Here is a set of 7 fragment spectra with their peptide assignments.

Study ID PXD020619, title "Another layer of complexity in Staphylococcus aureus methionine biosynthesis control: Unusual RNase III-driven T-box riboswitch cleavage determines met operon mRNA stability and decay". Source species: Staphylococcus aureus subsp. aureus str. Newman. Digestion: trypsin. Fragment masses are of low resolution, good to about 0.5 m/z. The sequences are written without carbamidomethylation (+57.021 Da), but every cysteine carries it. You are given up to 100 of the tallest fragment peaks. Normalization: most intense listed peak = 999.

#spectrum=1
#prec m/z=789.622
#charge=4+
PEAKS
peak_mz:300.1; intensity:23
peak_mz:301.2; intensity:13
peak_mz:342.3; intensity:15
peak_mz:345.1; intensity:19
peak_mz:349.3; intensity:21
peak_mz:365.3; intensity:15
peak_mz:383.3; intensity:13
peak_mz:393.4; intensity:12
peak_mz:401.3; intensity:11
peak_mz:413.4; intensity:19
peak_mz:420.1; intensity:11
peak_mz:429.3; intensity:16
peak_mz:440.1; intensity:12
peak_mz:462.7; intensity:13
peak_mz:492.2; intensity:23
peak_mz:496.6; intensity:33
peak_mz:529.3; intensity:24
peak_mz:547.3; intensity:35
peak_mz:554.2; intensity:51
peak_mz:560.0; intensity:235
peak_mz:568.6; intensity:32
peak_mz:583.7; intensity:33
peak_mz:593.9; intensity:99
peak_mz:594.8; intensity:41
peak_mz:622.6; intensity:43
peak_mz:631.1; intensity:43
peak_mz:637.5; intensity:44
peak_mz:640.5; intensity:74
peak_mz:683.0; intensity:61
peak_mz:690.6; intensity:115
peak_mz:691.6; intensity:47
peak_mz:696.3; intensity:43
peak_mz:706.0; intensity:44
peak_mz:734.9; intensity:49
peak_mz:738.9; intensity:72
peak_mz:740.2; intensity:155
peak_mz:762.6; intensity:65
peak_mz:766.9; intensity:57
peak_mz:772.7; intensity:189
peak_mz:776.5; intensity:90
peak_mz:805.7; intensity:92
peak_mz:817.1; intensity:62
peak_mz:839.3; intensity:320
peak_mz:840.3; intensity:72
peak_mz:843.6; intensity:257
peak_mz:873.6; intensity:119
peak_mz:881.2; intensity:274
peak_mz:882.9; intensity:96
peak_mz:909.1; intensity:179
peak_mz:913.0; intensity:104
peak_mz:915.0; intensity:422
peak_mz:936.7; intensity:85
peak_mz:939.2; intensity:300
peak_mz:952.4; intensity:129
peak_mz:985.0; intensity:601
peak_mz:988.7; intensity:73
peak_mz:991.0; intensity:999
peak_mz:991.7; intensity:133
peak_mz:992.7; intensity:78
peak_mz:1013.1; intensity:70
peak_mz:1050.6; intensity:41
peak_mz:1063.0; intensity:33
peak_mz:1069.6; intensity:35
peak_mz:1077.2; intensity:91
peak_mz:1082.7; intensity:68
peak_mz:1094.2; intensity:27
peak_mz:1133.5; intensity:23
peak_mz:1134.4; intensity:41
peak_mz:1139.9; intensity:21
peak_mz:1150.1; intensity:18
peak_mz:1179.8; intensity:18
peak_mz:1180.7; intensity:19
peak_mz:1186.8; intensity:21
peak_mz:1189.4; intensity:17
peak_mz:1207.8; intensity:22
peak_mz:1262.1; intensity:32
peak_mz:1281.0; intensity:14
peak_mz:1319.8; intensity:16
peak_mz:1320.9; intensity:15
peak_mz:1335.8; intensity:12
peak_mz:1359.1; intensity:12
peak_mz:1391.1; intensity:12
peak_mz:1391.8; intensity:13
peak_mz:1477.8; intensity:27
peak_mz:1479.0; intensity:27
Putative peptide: CKEAIDAGFTSVMIDASHSPFEENVATTK
ID confidence: 90%
Peak identities: 349.3 (y3), 547.3 (b10++), 640.5 (b12++), 706.0 (b13++), 817.1 (y15++), 873.6 (y16++), 913.0 (b25+++), 936.7 (b26+++), 939.2 (y17++), 988.7 (y18++), 1082.7 (y20++), 1262.1 (b23++)

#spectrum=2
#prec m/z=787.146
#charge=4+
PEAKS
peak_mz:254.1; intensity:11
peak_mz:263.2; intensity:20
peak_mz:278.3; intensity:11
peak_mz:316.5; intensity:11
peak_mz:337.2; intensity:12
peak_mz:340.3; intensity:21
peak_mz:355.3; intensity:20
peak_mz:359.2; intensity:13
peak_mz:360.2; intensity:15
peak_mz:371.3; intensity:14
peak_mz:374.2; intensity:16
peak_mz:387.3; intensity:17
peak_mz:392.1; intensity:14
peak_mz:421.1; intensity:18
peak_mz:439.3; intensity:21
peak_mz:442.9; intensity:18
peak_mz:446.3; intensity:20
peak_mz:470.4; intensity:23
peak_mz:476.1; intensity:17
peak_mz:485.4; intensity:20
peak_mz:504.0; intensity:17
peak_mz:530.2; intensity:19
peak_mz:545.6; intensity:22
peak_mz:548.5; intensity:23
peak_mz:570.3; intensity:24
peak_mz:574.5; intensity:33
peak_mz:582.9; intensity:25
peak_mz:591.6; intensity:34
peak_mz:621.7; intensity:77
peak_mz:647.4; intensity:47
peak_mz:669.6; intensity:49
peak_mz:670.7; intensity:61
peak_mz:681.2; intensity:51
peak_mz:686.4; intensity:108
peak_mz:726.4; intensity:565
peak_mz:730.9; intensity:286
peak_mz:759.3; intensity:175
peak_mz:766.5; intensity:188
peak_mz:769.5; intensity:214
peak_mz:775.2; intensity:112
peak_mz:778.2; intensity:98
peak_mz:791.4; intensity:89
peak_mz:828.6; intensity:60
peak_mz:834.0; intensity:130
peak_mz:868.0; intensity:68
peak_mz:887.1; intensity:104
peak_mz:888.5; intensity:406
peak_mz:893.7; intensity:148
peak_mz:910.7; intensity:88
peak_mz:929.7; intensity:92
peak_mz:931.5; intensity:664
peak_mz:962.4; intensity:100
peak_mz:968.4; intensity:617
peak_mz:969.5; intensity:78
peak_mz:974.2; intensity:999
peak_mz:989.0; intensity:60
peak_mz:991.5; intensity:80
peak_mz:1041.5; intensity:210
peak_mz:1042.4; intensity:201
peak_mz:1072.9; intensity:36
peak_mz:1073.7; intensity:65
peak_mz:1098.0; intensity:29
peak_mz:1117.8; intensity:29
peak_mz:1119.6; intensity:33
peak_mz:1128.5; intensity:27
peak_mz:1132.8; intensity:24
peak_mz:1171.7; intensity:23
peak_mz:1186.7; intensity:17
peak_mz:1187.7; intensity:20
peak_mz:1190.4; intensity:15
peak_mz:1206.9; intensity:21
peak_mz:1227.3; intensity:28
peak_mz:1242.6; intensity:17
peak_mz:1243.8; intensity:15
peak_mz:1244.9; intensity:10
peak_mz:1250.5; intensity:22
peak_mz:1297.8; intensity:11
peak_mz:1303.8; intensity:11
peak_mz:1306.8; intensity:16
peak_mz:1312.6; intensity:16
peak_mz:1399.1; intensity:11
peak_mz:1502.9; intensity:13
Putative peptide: IIQEYQDAEGNLKIDQDIINDVKEADR
ID confidence: 99%
Peak identities: 591.6 (y15+++), 647.4 (b5), 686.4 (y18+++), 775.2 (b6), 791.4 (y21+++), 834.0 (y22+++), 888.5 (y23+++), 931.5 (y24+++), 974.2 (y25+++), 1041.5 (y9-H2O), 1128.5 (y20++), 1250.5 (y22++)

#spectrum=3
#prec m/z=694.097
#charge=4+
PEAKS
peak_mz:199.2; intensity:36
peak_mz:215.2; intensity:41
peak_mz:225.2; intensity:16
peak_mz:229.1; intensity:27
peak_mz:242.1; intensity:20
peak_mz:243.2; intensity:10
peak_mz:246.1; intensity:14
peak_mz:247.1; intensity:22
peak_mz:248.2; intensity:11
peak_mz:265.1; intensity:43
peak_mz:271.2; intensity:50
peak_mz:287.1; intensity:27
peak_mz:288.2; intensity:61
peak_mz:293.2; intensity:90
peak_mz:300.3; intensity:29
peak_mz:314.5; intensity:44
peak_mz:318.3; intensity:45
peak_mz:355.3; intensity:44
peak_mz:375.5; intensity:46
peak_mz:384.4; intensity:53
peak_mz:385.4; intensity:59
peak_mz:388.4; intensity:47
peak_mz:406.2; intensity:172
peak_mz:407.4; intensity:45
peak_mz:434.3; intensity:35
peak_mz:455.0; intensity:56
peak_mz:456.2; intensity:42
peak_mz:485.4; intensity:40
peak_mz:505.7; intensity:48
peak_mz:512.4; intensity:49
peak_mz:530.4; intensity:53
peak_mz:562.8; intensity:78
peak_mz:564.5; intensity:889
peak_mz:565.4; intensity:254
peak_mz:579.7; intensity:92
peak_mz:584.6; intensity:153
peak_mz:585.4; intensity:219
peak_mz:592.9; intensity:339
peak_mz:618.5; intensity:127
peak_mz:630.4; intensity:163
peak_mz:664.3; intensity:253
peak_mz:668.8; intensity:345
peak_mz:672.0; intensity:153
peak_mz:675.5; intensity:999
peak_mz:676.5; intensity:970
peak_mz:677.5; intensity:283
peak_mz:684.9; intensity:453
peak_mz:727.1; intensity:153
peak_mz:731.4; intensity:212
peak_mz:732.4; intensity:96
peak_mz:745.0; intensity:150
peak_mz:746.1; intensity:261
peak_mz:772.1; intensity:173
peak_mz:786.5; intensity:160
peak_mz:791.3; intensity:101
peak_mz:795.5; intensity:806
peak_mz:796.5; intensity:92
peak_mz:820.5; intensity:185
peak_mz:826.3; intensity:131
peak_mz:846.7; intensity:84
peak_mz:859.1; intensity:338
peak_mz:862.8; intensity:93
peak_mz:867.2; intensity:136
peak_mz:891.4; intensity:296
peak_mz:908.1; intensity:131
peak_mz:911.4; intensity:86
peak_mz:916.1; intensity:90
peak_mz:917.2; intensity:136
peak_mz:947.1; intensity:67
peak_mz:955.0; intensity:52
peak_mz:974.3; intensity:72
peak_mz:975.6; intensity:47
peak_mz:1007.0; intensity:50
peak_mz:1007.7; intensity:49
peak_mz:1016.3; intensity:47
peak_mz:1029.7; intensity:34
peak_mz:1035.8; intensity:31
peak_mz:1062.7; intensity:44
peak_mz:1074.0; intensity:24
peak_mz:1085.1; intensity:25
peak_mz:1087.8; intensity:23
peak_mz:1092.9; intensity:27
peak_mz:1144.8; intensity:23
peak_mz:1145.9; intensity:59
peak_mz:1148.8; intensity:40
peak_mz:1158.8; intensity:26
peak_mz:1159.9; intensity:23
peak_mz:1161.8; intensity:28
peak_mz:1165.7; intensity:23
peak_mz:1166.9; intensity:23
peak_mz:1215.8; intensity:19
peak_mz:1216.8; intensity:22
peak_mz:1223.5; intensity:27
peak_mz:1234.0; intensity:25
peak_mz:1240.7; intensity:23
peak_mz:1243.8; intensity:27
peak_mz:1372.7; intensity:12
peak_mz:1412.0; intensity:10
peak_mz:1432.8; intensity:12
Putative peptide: LHGQSSIGVGGHMNDVPGAESINEVLR
ID confidence: 85%
Peak identities: 271.2 (y2-NH3), 288.2 (y2), 592.9 (y11++), 630.4 (y5), 746.1 (b15++), 786.5 (b16-H2O++), 795.5 (b16++), 867.2 (b26+++), 891.4 (y16++), 908.1 (b19++), 975.6 (b11-H2O), 1016.3 (b21++)

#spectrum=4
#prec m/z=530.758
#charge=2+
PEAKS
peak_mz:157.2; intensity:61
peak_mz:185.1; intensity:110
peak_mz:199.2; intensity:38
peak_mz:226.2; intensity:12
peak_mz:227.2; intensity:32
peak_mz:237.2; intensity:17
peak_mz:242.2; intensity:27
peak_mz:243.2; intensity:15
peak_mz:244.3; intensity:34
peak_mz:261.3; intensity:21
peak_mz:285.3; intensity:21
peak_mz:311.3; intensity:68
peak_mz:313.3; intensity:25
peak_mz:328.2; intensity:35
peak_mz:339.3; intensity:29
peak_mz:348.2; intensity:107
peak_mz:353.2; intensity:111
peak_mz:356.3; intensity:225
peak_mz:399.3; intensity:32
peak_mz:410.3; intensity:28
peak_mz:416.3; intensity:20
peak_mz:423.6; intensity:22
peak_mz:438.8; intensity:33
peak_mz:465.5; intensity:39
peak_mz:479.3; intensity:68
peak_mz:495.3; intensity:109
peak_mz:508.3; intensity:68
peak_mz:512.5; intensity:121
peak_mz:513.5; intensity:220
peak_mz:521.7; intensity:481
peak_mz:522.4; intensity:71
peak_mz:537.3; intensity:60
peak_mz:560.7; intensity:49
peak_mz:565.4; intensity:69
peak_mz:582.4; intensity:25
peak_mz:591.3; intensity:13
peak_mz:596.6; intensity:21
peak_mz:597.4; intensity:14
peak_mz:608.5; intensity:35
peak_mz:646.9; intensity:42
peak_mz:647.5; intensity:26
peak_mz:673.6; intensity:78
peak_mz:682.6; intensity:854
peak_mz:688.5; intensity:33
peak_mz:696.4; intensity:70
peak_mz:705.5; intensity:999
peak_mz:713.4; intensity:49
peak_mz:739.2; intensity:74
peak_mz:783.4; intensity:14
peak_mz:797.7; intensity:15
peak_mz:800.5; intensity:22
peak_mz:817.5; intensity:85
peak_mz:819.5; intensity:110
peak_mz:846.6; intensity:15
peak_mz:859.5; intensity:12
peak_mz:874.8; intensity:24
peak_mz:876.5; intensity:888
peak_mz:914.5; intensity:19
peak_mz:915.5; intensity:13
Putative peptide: ALGNPEMSNK
ID confidence: 99%
Peak identities: 157.2 (a2), 185.1 (b2), 242.2 (b3), 244.3 (y2-NH3), 261.3 (y2), 328.2 (a4), 339.3 (b4-NH3), 348.2 (y3), 353.2 (y6++), 356.3 (b4), 410.3 (y7++), 438.8 (y8++), 479.3 (y4), 495.3 (y9++), 521.7 (precursor-H2O++), 565.4 (b6-NH3), 582.4 (b6), 608.5 (y5), 696.4 (b7-NH3), 705.5 (y6), 713.4 (b7), 800.5 (b8), 819.5 (y7), 876.5 (y8), 914.5 (b9), 915.5 (b9 isotope)

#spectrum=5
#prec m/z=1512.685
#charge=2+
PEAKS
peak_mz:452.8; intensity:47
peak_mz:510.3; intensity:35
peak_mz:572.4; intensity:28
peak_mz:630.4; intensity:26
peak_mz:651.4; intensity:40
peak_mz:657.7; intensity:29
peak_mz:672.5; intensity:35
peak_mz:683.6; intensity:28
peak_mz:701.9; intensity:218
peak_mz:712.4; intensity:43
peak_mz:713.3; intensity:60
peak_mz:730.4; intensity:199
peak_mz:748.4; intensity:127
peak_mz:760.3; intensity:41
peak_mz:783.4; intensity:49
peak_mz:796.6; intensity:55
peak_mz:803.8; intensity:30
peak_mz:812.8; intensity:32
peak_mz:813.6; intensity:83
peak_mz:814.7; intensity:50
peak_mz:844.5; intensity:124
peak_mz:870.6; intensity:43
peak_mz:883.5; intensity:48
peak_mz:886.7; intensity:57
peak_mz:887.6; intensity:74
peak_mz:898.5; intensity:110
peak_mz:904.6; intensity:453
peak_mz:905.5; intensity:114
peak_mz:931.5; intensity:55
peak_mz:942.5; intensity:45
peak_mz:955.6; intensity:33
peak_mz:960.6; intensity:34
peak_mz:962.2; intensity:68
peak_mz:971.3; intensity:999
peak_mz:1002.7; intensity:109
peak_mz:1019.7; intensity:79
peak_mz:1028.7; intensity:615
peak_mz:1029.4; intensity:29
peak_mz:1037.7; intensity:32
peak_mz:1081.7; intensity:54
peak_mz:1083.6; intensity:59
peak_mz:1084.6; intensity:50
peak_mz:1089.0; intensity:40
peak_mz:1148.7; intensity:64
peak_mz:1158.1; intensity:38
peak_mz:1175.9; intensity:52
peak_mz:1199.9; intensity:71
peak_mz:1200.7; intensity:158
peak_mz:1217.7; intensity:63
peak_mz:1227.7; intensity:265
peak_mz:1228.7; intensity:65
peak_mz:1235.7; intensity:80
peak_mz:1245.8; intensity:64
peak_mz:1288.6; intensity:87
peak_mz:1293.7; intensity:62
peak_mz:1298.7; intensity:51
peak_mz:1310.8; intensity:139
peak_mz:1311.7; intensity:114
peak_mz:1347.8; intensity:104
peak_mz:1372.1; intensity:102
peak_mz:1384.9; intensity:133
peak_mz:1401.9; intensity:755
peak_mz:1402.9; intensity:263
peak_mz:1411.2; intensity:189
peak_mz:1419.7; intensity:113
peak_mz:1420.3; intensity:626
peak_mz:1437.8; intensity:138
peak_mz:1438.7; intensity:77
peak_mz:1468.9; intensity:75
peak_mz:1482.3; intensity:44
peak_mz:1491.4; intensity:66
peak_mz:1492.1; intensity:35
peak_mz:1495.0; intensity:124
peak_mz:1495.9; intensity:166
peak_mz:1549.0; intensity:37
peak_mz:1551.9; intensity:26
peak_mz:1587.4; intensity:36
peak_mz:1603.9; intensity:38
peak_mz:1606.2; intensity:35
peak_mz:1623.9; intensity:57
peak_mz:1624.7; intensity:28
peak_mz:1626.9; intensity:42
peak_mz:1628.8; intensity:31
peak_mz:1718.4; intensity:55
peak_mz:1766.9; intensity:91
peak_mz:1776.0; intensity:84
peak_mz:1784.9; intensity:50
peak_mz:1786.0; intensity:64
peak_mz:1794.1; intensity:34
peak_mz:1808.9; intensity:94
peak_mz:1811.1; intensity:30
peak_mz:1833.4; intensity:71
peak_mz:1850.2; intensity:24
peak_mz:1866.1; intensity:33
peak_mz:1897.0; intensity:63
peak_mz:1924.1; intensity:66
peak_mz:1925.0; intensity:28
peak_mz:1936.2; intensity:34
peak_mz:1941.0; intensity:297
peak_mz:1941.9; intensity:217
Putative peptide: GEPTLELNDDGGYFDLAPTDLGENCRR
ID confidence: 90%
Peak identities: 712.4 (a7), 886.7 (y7-H2O), 887.6 (y7-NH3), 904.6 (y7), 905.5 (y7 isotope), 942.5 (y16++), 971.3 (y17++), 1002.7 (y8-NH3), 1028.7 (y18++), 1200.7 (y10-NH3), 1217.7 (y10), 1288.6 (y11), 1384.9 (y12-NH3), 1401.9 (y12), 1402.9 (y12 isotope), 1419.7 (y25++), 1623.9 (b15), 1624.7 (b15 isotope), 1808.9 (y15-H2O), 1941.0 (y17), 1941.9 (y17 isotope)

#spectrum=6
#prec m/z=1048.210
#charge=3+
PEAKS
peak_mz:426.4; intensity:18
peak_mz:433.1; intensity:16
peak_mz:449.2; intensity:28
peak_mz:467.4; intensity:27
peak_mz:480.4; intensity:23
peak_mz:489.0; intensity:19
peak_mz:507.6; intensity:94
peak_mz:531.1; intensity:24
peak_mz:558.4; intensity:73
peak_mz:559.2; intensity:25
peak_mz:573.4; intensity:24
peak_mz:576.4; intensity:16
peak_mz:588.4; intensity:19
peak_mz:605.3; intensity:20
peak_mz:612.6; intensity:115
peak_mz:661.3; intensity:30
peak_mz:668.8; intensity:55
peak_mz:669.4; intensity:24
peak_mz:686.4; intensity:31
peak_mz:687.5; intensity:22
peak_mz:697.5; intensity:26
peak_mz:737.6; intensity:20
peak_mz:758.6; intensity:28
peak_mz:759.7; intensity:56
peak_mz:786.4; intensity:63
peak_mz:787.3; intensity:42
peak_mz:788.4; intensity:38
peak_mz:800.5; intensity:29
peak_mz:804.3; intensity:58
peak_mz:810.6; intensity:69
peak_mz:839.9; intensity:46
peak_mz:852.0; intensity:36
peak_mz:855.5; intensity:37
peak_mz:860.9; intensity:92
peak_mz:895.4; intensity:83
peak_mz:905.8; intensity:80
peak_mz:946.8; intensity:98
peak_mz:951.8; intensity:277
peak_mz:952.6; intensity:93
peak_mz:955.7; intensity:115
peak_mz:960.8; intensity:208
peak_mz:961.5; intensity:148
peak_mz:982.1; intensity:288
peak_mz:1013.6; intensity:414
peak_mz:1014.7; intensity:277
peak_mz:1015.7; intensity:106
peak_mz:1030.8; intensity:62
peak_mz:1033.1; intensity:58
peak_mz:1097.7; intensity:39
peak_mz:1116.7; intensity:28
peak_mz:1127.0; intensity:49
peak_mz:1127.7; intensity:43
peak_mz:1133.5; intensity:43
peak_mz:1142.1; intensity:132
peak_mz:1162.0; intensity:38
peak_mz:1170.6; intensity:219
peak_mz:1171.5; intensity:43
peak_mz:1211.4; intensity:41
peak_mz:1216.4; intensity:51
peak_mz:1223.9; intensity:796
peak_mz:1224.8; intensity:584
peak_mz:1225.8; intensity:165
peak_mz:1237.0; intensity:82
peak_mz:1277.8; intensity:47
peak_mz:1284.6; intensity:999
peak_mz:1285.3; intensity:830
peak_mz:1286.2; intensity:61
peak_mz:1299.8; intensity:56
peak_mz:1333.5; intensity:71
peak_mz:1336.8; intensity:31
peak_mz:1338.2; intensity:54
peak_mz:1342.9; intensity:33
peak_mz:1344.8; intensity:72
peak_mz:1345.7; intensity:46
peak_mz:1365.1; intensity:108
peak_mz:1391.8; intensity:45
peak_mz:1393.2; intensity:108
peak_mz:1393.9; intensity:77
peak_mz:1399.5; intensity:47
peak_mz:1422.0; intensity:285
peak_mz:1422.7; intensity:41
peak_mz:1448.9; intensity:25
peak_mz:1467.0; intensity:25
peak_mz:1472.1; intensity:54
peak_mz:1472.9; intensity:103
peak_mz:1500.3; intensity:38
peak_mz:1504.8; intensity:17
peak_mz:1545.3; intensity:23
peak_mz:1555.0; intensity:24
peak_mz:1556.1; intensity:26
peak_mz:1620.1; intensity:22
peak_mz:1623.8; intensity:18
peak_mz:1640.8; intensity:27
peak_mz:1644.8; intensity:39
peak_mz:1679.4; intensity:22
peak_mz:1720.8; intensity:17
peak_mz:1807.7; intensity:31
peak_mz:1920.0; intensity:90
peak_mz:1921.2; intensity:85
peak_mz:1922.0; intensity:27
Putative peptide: SLTGGCPMGPYIVTKDELPLPENVNIVTK
ID confidence: 90%
Peak identities: 507.6 (y9++), 558.4 (b6-H2O), 559.2 (b6-H2O isotope), 576.4 (b6), 612.6 (y11++), 786.4 (b8-H2O), 787.3 (b8-H2O isotope), 804.3 (b8), 905.8 (y16++), 951.8 (b18-H2O++), 960.8 (b18++), 1013.6 (y9), 1014.7 (y9 isotope), 1142.1 (y20++), 1170.6 (y21++), 1223.9 (y11), 1224.8 (y11 isotope), 1284.6 (y23++), 1285.3 (b24++), 1336.8 (y12), 1920.0 (b18)

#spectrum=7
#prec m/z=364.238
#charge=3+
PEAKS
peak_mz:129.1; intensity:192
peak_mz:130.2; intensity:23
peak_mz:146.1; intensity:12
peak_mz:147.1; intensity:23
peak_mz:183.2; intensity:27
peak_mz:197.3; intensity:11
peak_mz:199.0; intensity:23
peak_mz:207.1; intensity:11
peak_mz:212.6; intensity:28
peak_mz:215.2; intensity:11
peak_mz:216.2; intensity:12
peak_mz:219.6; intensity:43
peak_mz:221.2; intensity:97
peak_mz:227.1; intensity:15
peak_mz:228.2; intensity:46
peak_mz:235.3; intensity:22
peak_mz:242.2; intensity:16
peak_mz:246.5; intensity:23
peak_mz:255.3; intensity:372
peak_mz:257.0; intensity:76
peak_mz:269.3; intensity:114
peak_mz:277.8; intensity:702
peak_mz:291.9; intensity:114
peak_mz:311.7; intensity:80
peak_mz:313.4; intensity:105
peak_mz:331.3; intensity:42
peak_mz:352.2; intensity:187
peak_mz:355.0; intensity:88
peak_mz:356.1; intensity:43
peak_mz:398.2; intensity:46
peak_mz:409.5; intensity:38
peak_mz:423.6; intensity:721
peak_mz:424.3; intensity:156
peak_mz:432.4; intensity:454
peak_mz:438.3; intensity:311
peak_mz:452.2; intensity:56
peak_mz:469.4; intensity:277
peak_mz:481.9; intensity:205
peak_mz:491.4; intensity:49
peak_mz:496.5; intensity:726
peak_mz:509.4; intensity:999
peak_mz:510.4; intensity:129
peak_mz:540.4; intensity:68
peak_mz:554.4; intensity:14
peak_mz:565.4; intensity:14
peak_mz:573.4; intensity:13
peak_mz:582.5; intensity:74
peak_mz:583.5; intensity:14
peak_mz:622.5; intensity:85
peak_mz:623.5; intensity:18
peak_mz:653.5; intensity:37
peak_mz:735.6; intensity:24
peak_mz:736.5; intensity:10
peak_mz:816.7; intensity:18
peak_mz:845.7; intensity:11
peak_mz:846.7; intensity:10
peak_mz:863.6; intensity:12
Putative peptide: VKQLLAYKK
ID confidence: 99%
Peak identities: 129.1 (y1-H2O), 147.1 (y1), 219.6 (y3++), 228.2 (b2), 235.3 (b4++), 255.3 (y4++), 291.9 (b5++), 311.7 (y5++), 432.4 (y7++), 438.3 (y3), 469.4 (b4), 496.5 (y8++), 509.4 (y4), 510.4 (y4 isotope), 582.5 (b5), 583.5 (b5 isotope), 622.5 (y5), 623.5 (y5 isotope), 653.5 (b6), 735.6 (y6), 736.5 (y6 isotope), 863.6 (y7)